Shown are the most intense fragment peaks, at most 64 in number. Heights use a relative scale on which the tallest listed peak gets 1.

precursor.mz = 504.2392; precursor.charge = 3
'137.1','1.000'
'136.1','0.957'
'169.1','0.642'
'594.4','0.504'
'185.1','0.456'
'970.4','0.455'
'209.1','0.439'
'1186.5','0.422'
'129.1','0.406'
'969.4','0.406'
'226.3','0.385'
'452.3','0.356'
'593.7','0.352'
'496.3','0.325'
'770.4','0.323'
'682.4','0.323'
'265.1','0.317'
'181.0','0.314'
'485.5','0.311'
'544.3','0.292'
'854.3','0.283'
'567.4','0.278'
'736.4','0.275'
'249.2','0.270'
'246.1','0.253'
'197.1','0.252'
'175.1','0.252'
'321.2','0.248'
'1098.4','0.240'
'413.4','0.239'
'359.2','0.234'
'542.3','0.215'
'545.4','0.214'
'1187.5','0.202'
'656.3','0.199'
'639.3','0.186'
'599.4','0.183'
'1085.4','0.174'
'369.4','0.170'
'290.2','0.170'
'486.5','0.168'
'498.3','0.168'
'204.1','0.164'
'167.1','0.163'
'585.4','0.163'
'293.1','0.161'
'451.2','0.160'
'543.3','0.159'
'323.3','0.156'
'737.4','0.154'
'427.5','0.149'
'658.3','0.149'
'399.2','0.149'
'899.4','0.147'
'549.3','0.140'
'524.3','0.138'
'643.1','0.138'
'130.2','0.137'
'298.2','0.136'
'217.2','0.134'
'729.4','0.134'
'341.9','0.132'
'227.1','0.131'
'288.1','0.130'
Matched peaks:
y1+ +R[+10.0083]	185.1
y2+ +K[+8.0142]	321.2
y3+ +M	452.3
y4+ +D	567.4
y5+ +D	682.4
y5++	341.9
y6++ +D	399.2
y7+ +G	854.3
y8+ +D	969.4
y8++	485.5
y9+ +E	1098.4
b3+ +K[+8.0142]IY	413.4
b4+ +E	542.3
y1-H2O+	167.1
y4-H2O+	549.3
b4-H2O+	524.3
b5-H2O+	639.3
parent-H2O+++	498.3
imm Y	136.1
First choice: K[+8.0142]IYEDGDDDMK[+8.0142]R[+10.0083]
Match confidence: near certain
Runners-up: none
Modifications: a heavy SILAC label on K1, a heavy SILAC label on K11 and a heavy SILAC label on R12 | Formula: C43[13C]18H97N9[15N]8O24S | Explained intensity: 32% | Backbone bonds with an ion: 9 of 11 | Organism: Homo sapiens | Precursor neutral mass: 1509.696 Da | Residues whose order the peaks leave open: K1-Y3

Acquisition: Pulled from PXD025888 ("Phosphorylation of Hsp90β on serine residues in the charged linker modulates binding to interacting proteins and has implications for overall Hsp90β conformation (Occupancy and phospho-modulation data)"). The origin of the sample is Homo sapiens. Tandem mass spectra were obtained on Orbitrap Fusion. Expect fragment mass errors of up to 0.5 m/z.